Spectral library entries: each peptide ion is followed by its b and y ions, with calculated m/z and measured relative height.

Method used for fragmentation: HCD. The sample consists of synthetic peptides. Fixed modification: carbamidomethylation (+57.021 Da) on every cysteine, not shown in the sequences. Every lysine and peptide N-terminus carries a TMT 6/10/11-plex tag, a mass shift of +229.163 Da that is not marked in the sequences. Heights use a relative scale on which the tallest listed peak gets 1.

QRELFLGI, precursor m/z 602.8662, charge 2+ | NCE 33
132.10 (0.10) "y1"
189.12 (0.26) "y2"
302.21 (0.10) "y3"
378.73 (0.20) "b4++"
449.28 (0.02) "y4"
452.27 (0.85) "b5++"
508.81 (1.00) "b6++"
514.33 (0.01) "b2"
537.32 (0.63) "b7++"
562.36 (0.01) "y5"
643.37 (0.07) "b3"
756.46 (0.09) "b4"
903.52 (0.26) "b5"
1016.61 (0.10) "b6"
1073.63 (0.07) "b7"

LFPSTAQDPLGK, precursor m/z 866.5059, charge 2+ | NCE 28
343.25 (0.30) "b1"
376.28 (0.05) "y1"
433.30 (0.09) "y2"
490.32 (0.52) "b2"
621.85 (0.06) "y10++"
643.43 (1.00) "y4"
674.41 (0.03) "b4"
695.38 (0.11) "y11++"
758.46 (0.06) "y5"
775.46 (0.03) "b5"
846.49 (0.04) "b6"
886.52 (0.03) "y6"
957.56 (0.04) "y7"
974.55 (0.04) "b7"
1058.60 (0.03) "y8"
1089.58 (0.52) "b8"
1145.64 (0.02) "y9"
1242.69 (0.30) "y10"
1299.71 (0.02) "b10"
1356.74 (0.01) "b11"
1389.76 (0.09) "y11"

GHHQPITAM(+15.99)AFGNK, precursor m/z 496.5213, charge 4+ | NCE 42
281.16 (0.13) "b3++"
287.19 (0.05) "b1"
334.19 (0.02) "b7+++"
345.19 (1.00) "b4++"
376.28 (0.36) "y1"
383.23 (0.14) "y5++"
393.71 (0.18) "b5++"
424.25 (0.34) "b2"
450.26 (0.27) "b6++"
490.32 (0.24) "y2"
500.78 (0.11) "b7++"
536.30 (0.27) "b8++"
547.34 (0.87) "y3"
561.31 (0.36) "b3"
609.82 (0.08) "b9++"
689.37 (0.62) "b4"
694.41 (0.11) "y4"
765.45 (0.03) "y5"
899.50 (0.01) "b6"

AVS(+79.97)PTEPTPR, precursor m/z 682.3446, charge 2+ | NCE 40
175.12 (0.41) "y1"
272.17 (0.27) "y2"
300.16 (0.02) "y5++"
301.21 (0.60) "b1"
400.28 (0.28) "b2"
470.27 (1.00) "y4"
567.27 (0.02) "b3"
599.31 (0.06) "y5"
797.42 (0.54) "y7"

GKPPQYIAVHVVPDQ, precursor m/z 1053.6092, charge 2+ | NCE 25
359.16 (0.04) "y3"
458.22 (0.04) "y4"
644.45 (0.05) "b2"
657.40 (0.03) "b8++"
694.35 (0.05) "y6"
706.94 (0.13) "b9++"
775.47 (0.30) "b10++"
825.00 (0.49) "b11++"
874.53 (1.00) "b12++"
980.57 (0.13) "b14++"
1242.76 (0.02) "b7"
1313.80 (0.02) "b8"
1412.87 (0.07) "b9"
1462.77 (0.02) "y13"
1549.93 (0.01) "b10"
1648.99 (0.01) "b11"

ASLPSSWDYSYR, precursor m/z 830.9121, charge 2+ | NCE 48
175.12 (0.56) "y1"
301.21 (0.78) "b1"
338.18 (0.09) "y2"
388.24 (1.00) "b2"
425.21 (0.08) "y3"
501.32 (0.35) "b3"
588.28 (0.30) "y4"
598.38 (0.01) "b4"
685.41 (0.05) "b5"
772.44 (0.04) "b6"
1073.55 (0.02) "b8"